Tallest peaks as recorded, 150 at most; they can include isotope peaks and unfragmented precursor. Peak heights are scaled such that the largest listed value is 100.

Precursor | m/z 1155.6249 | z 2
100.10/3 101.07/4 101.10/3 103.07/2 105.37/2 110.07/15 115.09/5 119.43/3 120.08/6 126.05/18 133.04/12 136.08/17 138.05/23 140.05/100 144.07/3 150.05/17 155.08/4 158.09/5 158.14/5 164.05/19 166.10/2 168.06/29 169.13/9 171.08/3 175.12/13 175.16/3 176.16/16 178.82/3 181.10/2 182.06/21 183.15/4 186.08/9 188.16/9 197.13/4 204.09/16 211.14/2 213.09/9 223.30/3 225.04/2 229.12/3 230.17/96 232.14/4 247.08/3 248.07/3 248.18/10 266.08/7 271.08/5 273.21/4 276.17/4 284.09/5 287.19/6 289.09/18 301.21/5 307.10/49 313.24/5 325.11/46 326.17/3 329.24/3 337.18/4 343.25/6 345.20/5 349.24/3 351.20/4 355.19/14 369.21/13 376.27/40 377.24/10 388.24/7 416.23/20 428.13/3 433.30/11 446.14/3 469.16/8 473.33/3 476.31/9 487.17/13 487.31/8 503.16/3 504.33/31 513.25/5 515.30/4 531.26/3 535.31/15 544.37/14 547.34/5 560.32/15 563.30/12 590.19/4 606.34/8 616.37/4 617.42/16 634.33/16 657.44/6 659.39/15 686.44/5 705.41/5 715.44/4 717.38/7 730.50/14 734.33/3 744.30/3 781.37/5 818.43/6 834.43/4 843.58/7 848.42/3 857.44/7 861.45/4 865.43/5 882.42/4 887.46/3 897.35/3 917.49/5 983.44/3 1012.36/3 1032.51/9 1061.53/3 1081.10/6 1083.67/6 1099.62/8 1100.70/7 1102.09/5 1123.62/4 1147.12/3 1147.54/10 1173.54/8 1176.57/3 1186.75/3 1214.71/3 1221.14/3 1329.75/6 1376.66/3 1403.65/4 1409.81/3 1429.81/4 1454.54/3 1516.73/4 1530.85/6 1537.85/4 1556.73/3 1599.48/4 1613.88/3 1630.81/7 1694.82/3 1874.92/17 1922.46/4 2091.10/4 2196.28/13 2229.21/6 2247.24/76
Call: [TMT6plex]-GEFAM[Oxidation]TVDDQQLLIQK[TMT6plex]
Assignment confidence: 0.99
Alternative assignments: none in contention
PTMs: a TMT 6/10/11-plex tag on the N-terminus, oxidation on M5 and a TMT 6/10/11-plex tag on K16; Formula: C96[13C]8H170N22[15N]2O32S; Backbone bonds with an ion: 13 of 15; Species: Nematostella vectensis; Residues whose order the peaks leave open: D9-Q11
Explained peaks: 101.07 (immonium Q); 120.08 (immonium F); 230.17 (intact tag); 287.19 (b1); 376.27 (y1); 388.24 (a2); 416.23 (b2); 487.31 (y2-NH3); 504.33 (y2); 535.31 (a3); 563.30 (b3); 606.34 (a4); 617.42 (y3); 634.33 (b4); 717.38 (b5-CH4SO); 730.50 (y4); 781.37 (b5); 818.43 (b6-CH4SO); 843.58 (y5); 882.42 (b6); 917.49 (b7-CH4SO); 1032.51 (b8-CH4SO); 1123.62 (prec-CH4SO^2+); 1147.54 (b9-CH4SO); 1214.71 (y8); 1329.75 (y9); 1403.65 (b11-CH4SO)

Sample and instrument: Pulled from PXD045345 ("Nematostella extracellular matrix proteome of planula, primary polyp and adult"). The sample was prepared from Nematostella vectensis. Sample conditions: material: decellularized mesoglea (extracellular matrix). The peptides result from digestion with trypsin. MS instrument: Q Exactive.